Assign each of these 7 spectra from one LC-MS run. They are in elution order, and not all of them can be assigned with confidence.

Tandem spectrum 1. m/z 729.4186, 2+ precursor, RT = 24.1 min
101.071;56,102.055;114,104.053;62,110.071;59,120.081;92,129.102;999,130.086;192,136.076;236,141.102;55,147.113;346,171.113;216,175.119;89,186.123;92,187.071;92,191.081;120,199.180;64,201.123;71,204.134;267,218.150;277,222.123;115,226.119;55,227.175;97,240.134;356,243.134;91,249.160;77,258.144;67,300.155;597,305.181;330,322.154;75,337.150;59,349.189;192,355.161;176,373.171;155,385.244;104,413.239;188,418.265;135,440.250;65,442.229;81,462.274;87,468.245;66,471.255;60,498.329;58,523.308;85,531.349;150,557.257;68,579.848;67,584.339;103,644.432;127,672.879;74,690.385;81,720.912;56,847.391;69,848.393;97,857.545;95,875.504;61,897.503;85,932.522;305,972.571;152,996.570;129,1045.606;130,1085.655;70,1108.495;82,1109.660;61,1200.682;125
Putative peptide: LGELLGK[Carbamidomethyl]EVIMAK
Certainty: 40%
Could also be: another sequence or form 60%
Ions assigned:
imm. E	102.055
imm. M	104.053
y1-H2O	129.102
y1-NH3	130.086
y1	147.113
b2	171.113
y2-NH3	201.123
y2	218.150
b3	300.155
y3	349.189
a4	385.244
b4	413.239
b8-H2O++	440.250
y4	462.274
GK[Carbamidomethyl]EV internal	471.255
y9++	523.308
y10++	579.848
y12++	672.879
y6	690.385
parent-NH3++	720.912
y7	875.504
b8	897.503
y8	932.522
b9	996.570
y9	1045.606
b10	1109.660

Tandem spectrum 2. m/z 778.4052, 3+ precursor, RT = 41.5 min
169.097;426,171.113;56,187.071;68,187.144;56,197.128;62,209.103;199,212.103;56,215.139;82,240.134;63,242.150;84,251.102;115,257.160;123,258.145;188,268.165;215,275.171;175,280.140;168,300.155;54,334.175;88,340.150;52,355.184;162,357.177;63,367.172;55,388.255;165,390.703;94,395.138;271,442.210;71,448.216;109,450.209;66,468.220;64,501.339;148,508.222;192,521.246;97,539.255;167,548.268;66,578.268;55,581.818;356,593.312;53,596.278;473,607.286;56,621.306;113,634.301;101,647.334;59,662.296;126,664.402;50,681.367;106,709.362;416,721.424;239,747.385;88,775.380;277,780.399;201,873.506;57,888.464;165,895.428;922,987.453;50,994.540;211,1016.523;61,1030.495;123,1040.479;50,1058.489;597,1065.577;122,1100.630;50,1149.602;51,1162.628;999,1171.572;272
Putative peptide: AHASTAGLADYLPAVC[Propionamide]GYLIQK
Certainty: 75%
Could also be: another sequence or form 25%
Ions assigned:
PA internal	169.097
GL internal	171.113
AD internal	187.071
b2	209.103
IQ internal	242.150
y2-H2O	257.160
y2-NH3	258.145
PAV internal	268.165
y2	275.171
b3	280.140
LAD internal	300.155
GYL internal	334.175
b8++	355.184
GLAD internal	357.177
b4	367.172
y3	388.255
b9++	390.703
C[Propionamide]GY internal	395.138
PAVC[Propionamide] internal	442.210
b10++	448.216
b5-H2O	450.209
b5	468.220
y4	501.339
C[Propionamide]GYL internal	508.222
b6-H2O	521.246
b6	539.255
b7-H2O	578.268
y10++	581.818
b7	596.278
PAVC[Propionamide]GY internal	662.296
y5	664.402
a8	681.367
b8	709.362
y6	721.424
b9	780.399
b10	895.428
y8	994.540
a11	1030.495
b11-H2O	1040.479
b11	1058.489
y9	1065.577
y10	1162.628
b12	1171.572

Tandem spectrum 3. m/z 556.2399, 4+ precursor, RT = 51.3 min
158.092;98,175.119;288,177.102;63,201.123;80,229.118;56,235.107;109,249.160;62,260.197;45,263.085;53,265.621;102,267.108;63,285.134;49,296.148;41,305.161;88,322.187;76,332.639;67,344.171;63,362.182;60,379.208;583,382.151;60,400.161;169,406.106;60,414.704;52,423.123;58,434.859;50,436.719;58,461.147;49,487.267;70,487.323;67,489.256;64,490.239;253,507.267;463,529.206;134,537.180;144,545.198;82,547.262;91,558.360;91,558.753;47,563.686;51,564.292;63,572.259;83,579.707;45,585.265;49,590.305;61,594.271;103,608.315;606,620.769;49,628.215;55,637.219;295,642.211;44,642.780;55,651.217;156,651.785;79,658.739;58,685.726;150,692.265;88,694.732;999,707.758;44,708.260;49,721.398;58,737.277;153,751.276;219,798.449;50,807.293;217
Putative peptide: DFHEYDLDAEDLLTQGFR, carrying a calcium ion in place of two protons (+37.947 Da) at an undetermined site
Certainty: 90%
Ions assigned:
y1-NH3	158.092
y1	175.119
DL-CO internal	201.123
DL internal	229.118
a2	235.107
HE internal	267.108
FH internal	285.134
y5-NH3++	296.148
y2-NH3	305.161
y2	322.187
y3-NH3	362.182
y3	379.208
b3-H2O	382.151
b3	400.161
y4-H2O	489.256
y4-NH3	490.239
y4	507.267
b4	529.206
b8++	537.180
HEYD internal	545.198
y5-H2O	590.305
y5	608.315
b10-H2O++	628.215
b10++	637.219
y11-H2O++	642.780
y11++	651.785
b11-H2O++	685.726
b5	692.265
b11++	694.732
y6	721.398
b12++	751.276
b6	807.293

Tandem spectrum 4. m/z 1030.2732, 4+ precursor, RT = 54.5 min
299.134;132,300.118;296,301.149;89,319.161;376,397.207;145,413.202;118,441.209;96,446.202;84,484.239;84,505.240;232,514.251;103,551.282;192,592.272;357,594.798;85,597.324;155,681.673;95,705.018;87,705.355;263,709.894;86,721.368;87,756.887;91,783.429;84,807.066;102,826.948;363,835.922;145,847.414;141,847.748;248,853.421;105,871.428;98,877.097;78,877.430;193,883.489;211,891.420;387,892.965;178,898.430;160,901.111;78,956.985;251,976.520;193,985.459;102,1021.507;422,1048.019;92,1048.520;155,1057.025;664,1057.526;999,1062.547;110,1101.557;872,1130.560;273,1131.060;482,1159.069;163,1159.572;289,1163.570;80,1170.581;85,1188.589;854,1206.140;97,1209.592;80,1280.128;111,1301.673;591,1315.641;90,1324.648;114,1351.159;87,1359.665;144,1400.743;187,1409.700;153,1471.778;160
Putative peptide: KITIEEIYNAHEAGTLEEAFGTGTAAVISPIGELSWN[Deamidated]GK
Certainty: 95%
Ions assigned:
y3-H2O	301.149
y3	319.161
PIGE internal	397.207
y4	505.240
y10++	551.282
y5	592.272
y11++	594.798
PIGELS internal	597.324
b19+++	705.018
y6	705.355
b12++	721.368
b13++	756.887
b15++	835.922
y8	891.420
b17++	956.985
b18++	1021.507
b19-H2O++	1048.019
b19-NH3++	1048.520
b19++	1057.025
b19++ 13C	1057.526
y10	1101.557
b20++	1130.560
b20++ 13C	1131.060
b21++	1159.069
y23-NH3++	1159.572
y11-H2O	1170.581
y11	1188.589
b22++	1209.592
y12	1301.673
b25-NH3++	1315.641
b38+++	1324.648
b26-NH3++	1351.159
b26++	1359.665
y13	1400.743
y14	1471.778

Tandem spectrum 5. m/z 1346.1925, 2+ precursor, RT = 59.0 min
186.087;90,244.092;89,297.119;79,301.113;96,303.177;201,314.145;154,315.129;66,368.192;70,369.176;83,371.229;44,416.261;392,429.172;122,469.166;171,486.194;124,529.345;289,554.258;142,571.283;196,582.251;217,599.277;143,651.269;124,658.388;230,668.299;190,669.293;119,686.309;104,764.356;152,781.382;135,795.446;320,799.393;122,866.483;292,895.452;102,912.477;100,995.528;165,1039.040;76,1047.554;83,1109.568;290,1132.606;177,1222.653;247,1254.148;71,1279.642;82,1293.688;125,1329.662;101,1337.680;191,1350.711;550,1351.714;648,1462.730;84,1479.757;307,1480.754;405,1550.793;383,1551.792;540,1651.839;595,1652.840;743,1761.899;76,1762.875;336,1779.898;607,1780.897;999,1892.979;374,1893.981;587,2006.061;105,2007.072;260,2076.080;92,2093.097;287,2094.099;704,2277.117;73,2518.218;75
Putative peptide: NAQDGISLIQTAEGALDEAH[Carbamidomethyl]AILQR
Certainty: 65%
Could also be: another sequence or form 35%
Ions assigned:
b2	186.087
QD internal	244.092
b3-NH3	297.119
QDG internal	301.113
y2	303.177
b3	314.145
AQD internal	315.129
GISL internal	371.229
y3	416.261
b4	429.172
b5-NH3	469.166
b5	486.194
y4	529.345
a6	571.283
b6-NH3	582.251
b6	599.277
b7-H2O	668.299
b7	686.309
b8-H2O	781.382
b8	799.393
b9-NH3	895.452
b9	912.477
y9	1109.568
y10	1222.653
y11	1293.688
parent-NH3++	1337.680
y12	1350.711
y12 13C	1351.714
y13-NH3	1462.730
y13	1479.757
y13 13C	1480.754
y14	1550.793
y14 13C	1551.792
y15	1651.839
y15 13C	1652.840
y16-H2O	1761.899
y16-NH3	1762.875
y16	1779.898
y16 13C	1780.897
y17	1892.979
y17 13C	1893.981
y18	2006.061
y19-NH3	2076.080
y19	2093.097
y19 13C	2094.099

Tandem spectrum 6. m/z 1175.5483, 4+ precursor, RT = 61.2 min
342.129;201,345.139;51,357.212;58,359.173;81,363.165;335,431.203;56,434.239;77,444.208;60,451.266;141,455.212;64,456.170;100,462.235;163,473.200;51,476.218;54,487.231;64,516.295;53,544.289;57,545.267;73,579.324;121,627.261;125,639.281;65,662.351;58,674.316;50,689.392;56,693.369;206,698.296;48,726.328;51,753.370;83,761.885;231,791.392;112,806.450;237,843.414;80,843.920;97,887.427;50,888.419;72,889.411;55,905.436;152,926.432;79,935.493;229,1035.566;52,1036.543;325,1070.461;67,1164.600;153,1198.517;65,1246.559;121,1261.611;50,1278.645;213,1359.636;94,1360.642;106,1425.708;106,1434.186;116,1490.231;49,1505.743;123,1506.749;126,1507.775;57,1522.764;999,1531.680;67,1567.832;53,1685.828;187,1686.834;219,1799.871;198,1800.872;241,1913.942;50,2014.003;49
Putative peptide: YQAVSLENPEDIGDVSEQQFSSIM[Oxidation]TLNYPFNQTELNQYLR selected as M+2
Certainty: 25%
Could also be: YQAVSLENPEDIGDVSEQQFSSIM[Oxidation]TLN[Deamidated]YPFNQTELNQYLR selected as M+1 25%; YQAVSLENPEDIGDVSEQQ[Deamidated]FSSIM[Oxidation]TLNYPFNQTELNQYLR selected as M+1 20%; YQAVSLENPEDIGDVSEQ[Deamidated]QFSSIM[Oxidation]TLNYPFNQTELNQYLR selected as M+1 20%
A deamidated peptide is hard to tell from a heavier isotope of the unmodified one.
Ions assigned (top candidate):
PED internal	342.129
SEQ internal	345.139
PFN internal	359.173
b3	363.165
y3-NH3	434.239
SLEN internal	444.208
y3	451.266
PEDI internal	455.212
NPED internal	456.170
b4	462.235
SEQQ internal	473.200
M[Oxidation]TLN internal	476.218
PFNQ internal	487.231
y4	579.324
PEDIGD internal	627.261
b6	662.351
y5	693.369
y12-NH3++	753.370
y12++	761.885
b7	791.392
y6	806.450
y13++	843.414
y13++ 13C	843.920
b8-H2O	887.427
b8	905.436
y7	935.493
y8	1036.543
y9	1164.600
b11	1246.559
y10-NH3	1261.611
y10	1278.645
b12	1359.636
b12 13C	1360.642
y11	1425.708
y12-NH3	1505.743
y12-NH3 13C	1506.749
y12	1522.764
b14	1531.680
y13	1685.828
y13 13C	1686.834
y14	1799.871
y14 13C	1800.872
y16	2014.003

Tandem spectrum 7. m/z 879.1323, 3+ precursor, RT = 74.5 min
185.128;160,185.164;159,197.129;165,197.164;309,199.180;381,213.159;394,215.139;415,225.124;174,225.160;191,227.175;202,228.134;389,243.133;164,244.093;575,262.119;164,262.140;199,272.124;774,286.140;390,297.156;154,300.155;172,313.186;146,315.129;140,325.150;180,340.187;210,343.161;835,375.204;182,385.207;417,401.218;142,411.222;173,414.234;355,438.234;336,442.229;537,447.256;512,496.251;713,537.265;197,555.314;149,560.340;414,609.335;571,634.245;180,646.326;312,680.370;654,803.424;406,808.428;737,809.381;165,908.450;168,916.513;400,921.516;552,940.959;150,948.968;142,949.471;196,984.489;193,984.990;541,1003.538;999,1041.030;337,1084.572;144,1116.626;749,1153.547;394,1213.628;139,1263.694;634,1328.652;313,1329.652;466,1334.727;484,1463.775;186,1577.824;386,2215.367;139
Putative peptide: GLGDVLIAW[Trp->Kynurenin]ENEAFLSLNELGKDK
Certainty: 85%
Could also be: another sequence or form 15%
Ions assigned:
b3	228.134
y2	262.140
GDV internal	272.124
LGD internal	286.140
ELG internal	300.155
NEA internal	315.129
b4-H2O	325.150
b4	343.161
IAW[Trp->Kynurenin] internal	375.204
LGDV internal	385.207
a5	414.234
b5	442.229
y4	447.256
b6	555.314
y5	560.340
y7	803.424
y8	916.513
y16++	948.968
y16++ 13C	949.471
y17++	984.489
y9	1003.538
y18++	1041.030
y10	1116.626
y11	1263.694
y12	1334.727
y13	1463.775
y14	1577.824

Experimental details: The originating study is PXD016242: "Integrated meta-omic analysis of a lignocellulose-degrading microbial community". The sample: organism: SEM1b microbial consortium (Ruminiclostridium thermocellum, Coprothermobacter proteolyticus, Methanothermobacter thermautotrophicus and others); material: cells from culture; medium: spruce cellulose medium; time: 13 h. The proteins were cleaved with trypsin. Fragment spectra were generated by HCD and measured on Q Exactive.